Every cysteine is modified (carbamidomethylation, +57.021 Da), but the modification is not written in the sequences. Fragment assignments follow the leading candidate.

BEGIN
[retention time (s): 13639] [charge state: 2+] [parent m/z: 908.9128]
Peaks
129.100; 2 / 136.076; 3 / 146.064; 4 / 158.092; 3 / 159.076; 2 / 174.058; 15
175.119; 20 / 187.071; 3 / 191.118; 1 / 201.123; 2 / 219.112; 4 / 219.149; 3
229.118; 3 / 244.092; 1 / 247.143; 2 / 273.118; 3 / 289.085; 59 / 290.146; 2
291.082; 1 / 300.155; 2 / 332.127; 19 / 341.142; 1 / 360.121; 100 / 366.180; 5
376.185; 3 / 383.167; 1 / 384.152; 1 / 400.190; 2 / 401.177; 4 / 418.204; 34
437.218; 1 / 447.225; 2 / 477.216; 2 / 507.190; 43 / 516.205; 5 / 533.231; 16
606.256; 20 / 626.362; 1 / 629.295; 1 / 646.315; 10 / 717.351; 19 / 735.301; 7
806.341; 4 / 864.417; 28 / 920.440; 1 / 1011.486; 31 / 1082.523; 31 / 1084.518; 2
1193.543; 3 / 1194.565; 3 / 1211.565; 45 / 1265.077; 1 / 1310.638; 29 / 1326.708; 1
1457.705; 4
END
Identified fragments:
| m/z | ion |
|---|---|
| 175.119 | y1 |
| 290.146 | y2 |
| 418.204 | y3 |
| 533.231 | y4 |
| 646.315 | y5 |
| 717.351 | y6 |
| 864.417 | y7 |
| 1011.486 | y8 |
| 1082.523 | y9 |
| 1211.565 | y10 |
| 1310.638 | y11 |
| 1457.705 | y12 |
| 174.058 | b1 |
| 289.085 | b2 |
| 360.121 | b3 |
| 507.190 | b4 |
| 606.256 | b5 |
| 735.301 | b6 |
| 806.341 | b7 |
| 158.092 | y1-NH3 |
| 273.118 | y2-NH3 |
| 400.190 | y3-H2O |
| 401.177 | y3-NH3 |
| 516.205 | y4-NH3 |
| 146.064 | a1 |
| 332.127 | a3 |
| 159.076 | int DA-CO |
| 187.071 | int DA |
| 191.118 | int AF-CO |
| 201.123 | int VE-CO |
| 219.112 | int AF |
| 219.149 | int FV-CO |
| 229.118 | int VE |
| 244.092 | int DQ |
| 247.143 | int FV |
| 300.155 | int VEA |
| 366.180 | int AFF |
| 376.185 | int FVE |
| 437.218 | int AFFA |
| 447.225 | int AFVE |
Proposed peptide: [+42.0106]-MDAFVEAFFAIDQDR
Confidence in the match: very strong, 99%
Competing matches: none
PTMs: acetylation on the N-terminus; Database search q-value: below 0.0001; Measured neutral mass: 1815.811 Da

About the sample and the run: Derived from Schistosoma mansoni. The sample: material: male head; time: adult, 45 days after mouse infection; sex: male. Protease for the digest: trypsin.